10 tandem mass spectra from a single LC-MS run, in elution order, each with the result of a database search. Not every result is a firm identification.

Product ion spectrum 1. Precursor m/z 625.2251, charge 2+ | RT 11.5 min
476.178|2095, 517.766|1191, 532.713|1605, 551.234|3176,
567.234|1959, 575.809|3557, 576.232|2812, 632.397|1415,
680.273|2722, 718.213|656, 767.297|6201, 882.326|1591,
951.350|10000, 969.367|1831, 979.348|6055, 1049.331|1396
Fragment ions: y5 = 551.23, y6 = 680.27, y7 = 767.30, y8 = 882.33, y9 = 1049.33, y9-H3PO4 = 951.35, y9-H3PO4(2+) = 476.18, y10-H3PO4(2+) = 532.71, precursor-H3PO4(2+) = 576.23
Rank 1: SLS(+79.97)DSESDDSK, probability 95%
Calculated mass: 1248.4395 Da; Precursor mass error: -3.1 ppm; Order not fixed by the main ion series: S1-L2, S7-K11

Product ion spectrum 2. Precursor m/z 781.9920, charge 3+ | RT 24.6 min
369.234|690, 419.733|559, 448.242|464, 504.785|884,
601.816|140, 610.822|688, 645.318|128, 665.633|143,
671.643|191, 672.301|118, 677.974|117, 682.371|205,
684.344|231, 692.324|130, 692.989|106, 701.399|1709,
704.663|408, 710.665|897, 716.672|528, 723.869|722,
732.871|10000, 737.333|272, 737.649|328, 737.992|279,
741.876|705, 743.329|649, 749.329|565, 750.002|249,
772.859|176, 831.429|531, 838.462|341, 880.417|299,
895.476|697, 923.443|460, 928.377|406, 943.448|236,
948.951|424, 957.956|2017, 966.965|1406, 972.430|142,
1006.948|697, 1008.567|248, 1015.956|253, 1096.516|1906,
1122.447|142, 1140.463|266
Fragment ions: y6 = 701.40, y7 = 838.46, y7(2+) = 419.73, y8 = 895.48, y8(2+) = 448.24, y9 = 1008.57, y9(2+) = 504.79, y11(2+) = 610.82, y15(2+) = 880.42, y11-H2O(2+) = 601.82, y15-H3PO4(2+) = 831.43, y17-H3PO4(2+) = 972.43, y18-H3PO4(2+) = 1015.96, precursor-H3PO4(3+) = 749.33
Rank 1: TNSS(+79.97)DSERS(+79.97)PDLGHSTQIPR, probability 50% or TNS(+79.97)SDSERS(+79.97)PDLGHSTQIPR, probability 20% or TNSS(+79.97)DS(+79.97)ERSPDLGHSTQIPR, probability 10%

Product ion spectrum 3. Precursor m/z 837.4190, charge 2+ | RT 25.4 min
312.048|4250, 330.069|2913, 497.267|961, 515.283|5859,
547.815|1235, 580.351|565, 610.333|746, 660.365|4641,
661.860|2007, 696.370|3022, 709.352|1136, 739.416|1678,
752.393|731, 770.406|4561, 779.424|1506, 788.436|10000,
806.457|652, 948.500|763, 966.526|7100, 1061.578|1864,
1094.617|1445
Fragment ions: y5 = 515.28, y8 = 770.41, y10 = 966.53, y11 = 1094.62, y11(2+) = 547.82, y13(2+) = 661.86, y5-H2O = 497.27, y8-H2O = 752.39, y14-H3PO4(2+) = 696.37, b6-H3PO4 = 610.33, b8-H3PO4 = 806.46, b11-H3PO4 = 1061.58, precursor-H3PO4(2+) = 788.44
Rank 1: LAS(+79.97)PMKPVPGTPPSSK, probability 90%
Calculated mass: 1672.8259 Da; Precursor mass error: -1.5 ppm; Order not fixed by the main ion series: L1-S3, P4-M5, P7-V8, P9-T11, P12-K16

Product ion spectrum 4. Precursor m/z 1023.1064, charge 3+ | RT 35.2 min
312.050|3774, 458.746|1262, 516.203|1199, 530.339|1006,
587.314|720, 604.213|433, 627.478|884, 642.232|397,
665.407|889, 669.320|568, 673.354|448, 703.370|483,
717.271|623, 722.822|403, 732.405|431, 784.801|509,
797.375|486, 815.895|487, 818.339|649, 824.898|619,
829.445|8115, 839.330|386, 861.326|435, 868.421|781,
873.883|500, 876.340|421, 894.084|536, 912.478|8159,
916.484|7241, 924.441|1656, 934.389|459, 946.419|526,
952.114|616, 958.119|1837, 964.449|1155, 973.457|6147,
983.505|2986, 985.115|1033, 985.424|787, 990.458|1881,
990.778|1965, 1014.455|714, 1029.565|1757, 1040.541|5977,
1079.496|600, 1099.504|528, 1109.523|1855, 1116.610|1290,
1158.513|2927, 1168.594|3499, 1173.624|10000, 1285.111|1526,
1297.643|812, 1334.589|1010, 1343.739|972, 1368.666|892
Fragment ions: y4 = 530.34, y6 = 732.41, y7 = 829.45, y8 = 916.48, y8(2+) = 458.75, y9 = 1029.57, y10 = 1116.61, y11 = 1173.62, y11(2+) = 587.31, y13 = 1343.74, y25-NH3(2+) = 1334.59, precursor-H3PO4(3+) = 990.46
Rank 1: SS(+79.97)QGTES(+79.97)GKDSEQENGLGSLSPSDLNKR, probability 10% or SS(+79.97)QGTESGKDS(+79.97)EQENGLGSLSPSDLNKR, probability 10% or S(+79.97)SQGTES(+79.97)GKDSEQENGLGSLSPSDLNKR, probability 10% or S(+79.97)SQGTESGKDS(+79.97)EQENGLGSLSPSDLNKR, probability 10%

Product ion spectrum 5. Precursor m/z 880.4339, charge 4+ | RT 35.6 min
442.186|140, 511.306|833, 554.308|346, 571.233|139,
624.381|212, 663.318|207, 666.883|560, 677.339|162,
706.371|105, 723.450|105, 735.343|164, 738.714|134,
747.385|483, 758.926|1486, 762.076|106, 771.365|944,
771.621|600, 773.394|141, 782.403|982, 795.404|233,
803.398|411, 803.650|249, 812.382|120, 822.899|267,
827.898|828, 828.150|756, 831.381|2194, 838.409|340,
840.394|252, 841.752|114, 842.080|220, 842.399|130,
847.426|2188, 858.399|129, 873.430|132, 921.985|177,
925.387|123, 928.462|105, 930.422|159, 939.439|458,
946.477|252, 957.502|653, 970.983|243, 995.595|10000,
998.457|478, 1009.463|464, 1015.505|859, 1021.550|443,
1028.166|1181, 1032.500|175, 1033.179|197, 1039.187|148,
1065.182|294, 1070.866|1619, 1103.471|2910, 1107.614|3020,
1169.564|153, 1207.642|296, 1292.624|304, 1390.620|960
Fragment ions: y6 = 624.38, y7 = 723.45, y11 = 1107.61, y11(2+) = 554.31, y13(2+) = 666.88, y15(2+) = 758.93, y18(2+) = 970.98, y29(3+) = 1028.17, y31(4+) = 827.90, y18-H3PO4(2+) = 921.99, y19-H3PO4(2+) = 957.50, y20-H3PO4(2+) = 1021.55, y24-H3PO4(2+) = 1207.64, internal PSEQE = 571.23, y31(4+) 13C = 828.15
Rank 1: PLPEPSEQEGESVKAS(+79.97)QEPSPKPGTEVIPAAPR, probability 85%
Calculated mass: 3517.6978 Da; Precursor mass error: +2.5 ppm; Order not fixed by the main ion series: P1-L2, P3-E4, P5-A15, S16-E18, P19-S20, P21-K22, P23-E26, I28-R33

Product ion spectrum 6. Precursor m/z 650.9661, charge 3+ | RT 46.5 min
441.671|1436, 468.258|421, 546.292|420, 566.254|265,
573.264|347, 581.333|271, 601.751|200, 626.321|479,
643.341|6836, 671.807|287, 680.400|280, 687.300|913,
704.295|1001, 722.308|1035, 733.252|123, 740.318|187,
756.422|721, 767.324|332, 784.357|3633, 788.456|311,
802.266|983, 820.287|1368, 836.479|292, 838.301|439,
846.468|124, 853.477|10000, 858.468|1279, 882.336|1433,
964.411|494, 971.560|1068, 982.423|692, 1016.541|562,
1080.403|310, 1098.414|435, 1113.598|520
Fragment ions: y4 = 546.29, y5 = 643.34, y6 = 756.42, y7 = 853.48, y8 = 1016.54, y9 = 1113.60, b8 = 838.30, b10 = 1098.41, y5-NH3 = 626.32, b6-H3PO4 = 566.25, b7-H2O = 733.25, b8-H3PO4 = 740.32, b8-H2O = 820.29, b10-H2O = 1080.40
Rank 1: PNPS(+79.97)STSSPYPLPEEIR, probability 35% or PNPSS(+79.97)TSSPYPLPEEIR, probability 30% or PNPSST(+79.97)SSPYPLPEEIR, probability 10% or PNPSSTS(+79.97)SPYPLPEEIR, probability 5%

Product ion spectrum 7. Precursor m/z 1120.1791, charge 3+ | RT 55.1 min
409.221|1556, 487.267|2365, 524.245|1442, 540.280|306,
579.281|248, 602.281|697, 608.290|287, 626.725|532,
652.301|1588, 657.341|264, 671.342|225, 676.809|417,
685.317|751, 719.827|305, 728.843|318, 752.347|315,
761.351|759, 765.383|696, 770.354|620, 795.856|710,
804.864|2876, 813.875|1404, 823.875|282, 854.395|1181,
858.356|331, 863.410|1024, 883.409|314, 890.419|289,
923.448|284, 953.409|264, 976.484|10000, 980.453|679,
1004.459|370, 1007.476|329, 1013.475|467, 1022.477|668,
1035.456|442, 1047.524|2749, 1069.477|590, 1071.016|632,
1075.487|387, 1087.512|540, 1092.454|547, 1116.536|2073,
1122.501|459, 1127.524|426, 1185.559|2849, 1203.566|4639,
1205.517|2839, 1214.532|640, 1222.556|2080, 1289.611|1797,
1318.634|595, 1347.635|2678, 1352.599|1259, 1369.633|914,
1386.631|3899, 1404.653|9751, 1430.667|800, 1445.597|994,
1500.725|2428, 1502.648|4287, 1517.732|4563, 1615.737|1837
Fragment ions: y3 = 409.22, y4 = 524.25, y5 = 652.30, y6 = 765.38, y8 = 976.48, y9 = 1047.52, y10 = 1214.53, y13 = 1445.60, y14 = 1502.65, y15 = 1615.74, b5 = 540.28, b12 = 1222.56, b13 = 1369.63, b13(2+) = 685.32, b14(2+) = 728.84, y10-H3PO4 = 1116.54, y11-H3PO4 = 1203.57, y11-H3PO4(2+) = 602.28, y13-H3PO4 = 1347.64, y14-H3PO4 = 1404.65, y15-H3PO4 = 1517.73, b6-H2O = 579.28, b11-NH3 = 1092.45, b12-NH3 = 1205.52, b13-NH3 = 1352.60, b13-NH3(2+) = 676.81, b14-H2O(2+) = 719.83, b15-H2O(2+) = 770.35, b16-H2O(2+) = 813.88, b17-H2O(2+) = 863.41, precursor-H3PO4(3+) = 1087.51
Rank 1: QNPTVGSHC(+57.02)AGLFSTSVLGGSSS(+79.97)APNLQDYAR, probability 85%
Calculated mass: 3357.5085 Da; Precursor mass error: +2.1 ppm; Order not fixed by the main ion series: Q1-V5, G6-L12, T15-V17, G20-S22, P25-N26, Y30-R32

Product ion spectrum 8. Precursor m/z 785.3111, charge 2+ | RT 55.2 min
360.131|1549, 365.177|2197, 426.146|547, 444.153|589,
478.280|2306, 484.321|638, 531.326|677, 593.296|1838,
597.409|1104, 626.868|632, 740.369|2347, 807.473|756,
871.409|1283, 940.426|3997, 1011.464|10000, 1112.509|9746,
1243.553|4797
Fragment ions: y5 = 593.30, y6 = 740.37, y7 = 871.41, b3 = 360.13, y8-H3PO4 = 940.43, y9-H3PO4 = 1011.46, y10-H3PO4 = 1112.51, y11-H3PO4 = 1243.55, b4-NH3 = 444.15
Rank 1: NNMTAS(+79.97)MFDLSMK, probability 99%
Calculated mass: 1568.6074 Da; Precursor mass error: +0.1 ppm; Order not fixed by the main ion series: N1-M3, T4-S6, D9-K13

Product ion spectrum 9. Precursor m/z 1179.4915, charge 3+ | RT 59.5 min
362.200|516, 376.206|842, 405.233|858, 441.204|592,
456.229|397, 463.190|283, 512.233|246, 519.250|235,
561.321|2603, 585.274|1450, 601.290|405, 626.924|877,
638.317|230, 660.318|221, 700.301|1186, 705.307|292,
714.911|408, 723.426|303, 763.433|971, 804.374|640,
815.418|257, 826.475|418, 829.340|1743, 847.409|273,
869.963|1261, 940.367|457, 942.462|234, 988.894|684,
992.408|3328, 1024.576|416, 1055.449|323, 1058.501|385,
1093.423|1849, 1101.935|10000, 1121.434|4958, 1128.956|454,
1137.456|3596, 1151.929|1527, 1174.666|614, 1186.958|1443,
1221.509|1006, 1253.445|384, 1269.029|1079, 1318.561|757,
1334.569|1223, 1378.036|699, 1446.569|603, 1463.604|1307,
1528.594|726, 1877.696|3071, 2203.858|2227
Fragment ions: y4 = 456.23, y5 = 585.27, y6 = 700.30, y7 = 829.34, y8 = 992.41, y9 = 1121.43, y11 = 1334.57, y12 = 1463.60, b6 = 705.31, b7 = 804.37, y12-NH3 = 1446.57, y16-H3PO4 = 1877.70, y17-H3PO4(2+) = 988.89, y19-H3PO4(2+) = 1101.94, y20-H3PO4(2+) = 1137.46
Rank 1: GEIEFEVVYVAPEVDS(+79.97)DDENVEYEDESGHR, probability 90%
Calculated mass: 3535.4464 Da; Precursor mass error: +1.8 ppm; Order not fixed by the main ion series: G1-E6, V8-D18, N20-V21, S27-R30

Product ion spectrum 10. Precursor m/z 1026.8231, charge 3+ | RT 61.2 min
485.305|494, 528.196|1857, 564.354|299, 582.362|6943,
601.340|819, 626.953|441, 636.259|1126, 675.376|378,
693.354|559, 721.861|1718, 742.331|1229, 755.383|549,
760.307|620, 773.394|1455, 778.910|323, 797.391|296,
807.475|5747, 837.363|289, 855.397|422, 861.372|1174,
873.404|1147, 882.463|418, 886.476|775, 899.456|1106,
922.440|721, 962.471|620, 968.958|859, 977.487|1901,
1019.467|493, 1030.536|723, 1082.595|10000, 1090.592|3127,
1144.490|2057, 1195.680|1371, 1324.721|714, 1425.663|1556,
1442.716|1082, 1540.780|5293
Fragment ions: y4 = 485.31, y5 = 582.36, y7 = 807.48, y10 = 1090.59, y13(2+) = 742.33, b11 = 1144.49, b14 = 1425.66, y13-H3PO4(2+) = 693.35, y14-H3PO4 = 1442.72, y14-H3PO4(2+) = 721.86
Rank 1: LSLTSDPEEGDPLALGPES(+79.97)PGEPQPPQLK, probability 90%
Calculated mass: 3077.4482 Da; Precursor mass error: -0.2 ppm; Order not fixed by the main ion series: L1-D11, P12-A14, L15-G16, P17-S19, P20-E22, P23-Q24, P26-K29

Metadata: Sampled organism(s): Homo sapiens. Sample conditions: strain: P31/FUJ; material: acute myeloid leukaemia cell line cells; health: acute myeloid leukaemia; treatment: cytarabine; dose: 2 µM; time: 24 h; extract: phosphopeptide enrichment (TiO2). Digestion enzyme: trypsin. Acquisition was done on Q Exactive.